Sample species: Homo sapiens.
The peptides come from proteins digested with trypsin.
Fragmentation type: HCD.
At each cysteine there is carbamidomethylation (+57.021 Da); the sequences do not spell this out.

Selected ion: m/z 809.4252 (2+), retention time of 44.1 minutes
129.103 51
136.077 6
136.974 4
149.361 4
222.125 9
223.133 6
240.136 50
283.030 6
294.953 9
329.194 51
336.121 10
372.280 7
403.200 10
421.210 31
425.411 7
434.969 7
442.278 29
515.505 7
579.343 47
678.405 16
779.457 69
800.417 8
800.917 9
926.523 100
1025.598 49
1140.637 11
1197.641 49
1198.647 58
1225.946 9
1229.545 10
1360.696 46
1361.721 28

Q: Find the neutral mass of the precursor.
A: In daltons, 1616.836, from (m/z − 1.00728) × 2.

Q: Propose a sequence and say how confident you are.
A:
* EKYGDVFTVHLGPR - firm, 99%

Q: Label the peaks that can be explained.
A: Y immonium = 136.077; b2-H2O = 240.136; y3 = 329.194; internal YGD = 336.121; b3-H2O = 403.200; b3 = 421.210; y4 = 442.278; y5 = 579.343; y6 = 678.405; y7 = 779.457; precursor-H2O 2+ = 800.417; precursor-NH3 2+ = 800.917; y8 = 926.523; y9 = 1025.598; y11 = 1197.641; y11 13C = 1198.647; y12 = 1360.696

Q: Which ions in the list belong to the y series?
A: y3, y4, y5, y6, y7, y8, y9, y11 and y12.